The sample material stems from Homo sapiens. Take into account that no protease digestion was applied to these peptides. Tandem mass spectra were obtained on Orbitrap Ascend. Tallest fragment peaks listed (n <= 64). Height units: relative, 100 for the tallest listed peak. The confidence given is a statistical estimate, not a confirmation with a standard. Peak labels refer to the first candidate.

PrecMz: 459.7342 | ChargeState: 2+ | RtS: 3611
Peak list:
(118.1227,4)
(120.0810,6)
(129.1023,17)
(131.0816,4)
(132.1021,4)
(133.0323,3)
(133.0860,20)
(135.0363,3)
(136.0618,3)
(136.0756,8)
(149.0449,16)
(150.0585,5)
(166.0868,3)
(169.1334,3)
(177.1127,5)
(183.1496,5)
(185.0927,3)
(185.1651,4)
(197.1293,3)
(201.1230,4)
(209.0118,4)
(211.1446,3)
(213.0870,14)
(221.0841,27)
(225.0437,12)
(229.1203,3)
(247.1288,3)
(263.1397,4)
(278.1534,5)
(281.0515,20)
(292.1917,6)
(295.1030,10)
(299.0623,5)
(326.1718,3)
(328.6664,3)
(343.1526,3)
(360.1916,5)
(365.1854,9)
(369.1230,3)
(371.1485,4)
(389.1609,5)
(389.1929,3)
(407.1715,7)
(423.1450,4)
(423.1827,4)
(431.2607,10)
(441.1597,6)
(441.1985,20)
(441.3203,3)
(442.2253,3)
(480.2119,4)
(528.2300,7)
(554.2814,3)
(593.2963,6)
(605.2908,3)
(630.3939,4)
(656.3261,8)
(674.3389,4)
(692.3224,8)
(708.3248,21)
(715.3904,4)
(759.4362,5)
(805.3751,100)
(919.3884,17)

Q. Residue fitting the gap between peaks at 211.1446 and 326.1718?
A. A gap of 115.0272 fits aspartate (D), residue mass 115.0269.

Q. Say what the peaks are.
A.
y1: 150.06
a2: 183.15
b2: 211.14
y2: 278.15
b3: 326.17
y3: 365.19
int PDID: 441.20
y4: 480.21
int PDIDS: 528.23
b5: 554.28
y5: 593.30
int PDIDSK: 656.33
y6: 708.32
y7: 805.38

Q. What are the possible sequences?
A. LPDIDSKM (confident)

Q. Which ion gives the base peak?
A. m/z 805.3751 = y7; the last 7 residues (PDIDSKM), charge 1+.

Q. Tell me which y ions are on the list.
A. y1, y2, y3, y4, y5, y6 and y7.